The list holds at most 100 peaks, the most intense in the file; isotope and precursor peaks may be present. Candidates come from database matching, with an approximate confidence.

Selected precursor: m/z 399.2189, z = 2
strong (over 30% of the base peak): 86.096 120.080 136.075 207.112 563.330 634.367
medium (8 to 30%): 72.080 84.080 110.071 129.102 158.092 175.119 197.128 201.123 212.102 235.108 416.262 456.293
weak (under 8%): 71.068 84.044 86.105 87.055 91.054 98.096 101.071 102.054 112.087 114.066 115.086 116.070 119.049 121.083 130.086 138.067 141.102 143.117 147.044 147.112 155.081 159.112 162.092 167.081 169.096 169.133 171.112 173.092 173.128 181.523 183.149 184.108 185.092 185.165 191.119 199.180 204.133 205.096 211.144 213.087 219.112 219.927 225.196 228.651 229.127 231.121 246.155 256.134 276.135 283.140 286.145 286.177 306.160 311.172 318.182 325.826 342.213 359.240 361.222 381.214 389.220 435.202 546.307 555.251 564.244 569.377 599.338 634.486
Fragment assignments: 175.119 (y1), 246.155 (y2), 359.240 (y3), 416.262 (y4), 563.330 (y5), 634.367 (y6), 235.108 (b2), 158.092 (y1-NH3), 229.127 (y2-NH3), 342.213 (y3-NH3), 546.307 (y5-NH3), 207.112 (a2), 143.117 (int GL-CO), 171.112 (int GL), 191.119 (int AF-CO), 205.096 (int FG), 219.112 (int AF), 276.135 (int AFG), 318.182 (int FGL), 389.220 (int AFGL), 86.096 (imm(L/I)), 112.087 (imm(R-NH3)), 120.080 (imm(F)), 136.075 (imm(Y)), 121.083 (imm(F) M+1)
ID: YAFGLAR, confident
Molecular formula: C38H56N10O9; Matched intensity: 64%; Bonds covered: 6 of 6; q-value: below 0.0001; Precursor neutral mass: 796.423 Da; Stretches of unproven order: none

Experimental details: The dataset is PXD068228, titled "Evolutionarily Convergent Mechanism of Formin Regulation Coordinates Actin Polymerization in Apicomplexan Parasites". Organism(s): Toxoplasma gondii ME49. For digestion, trypsin was used. Tandem mass spectra were obtained on Orbitrap Eclipse.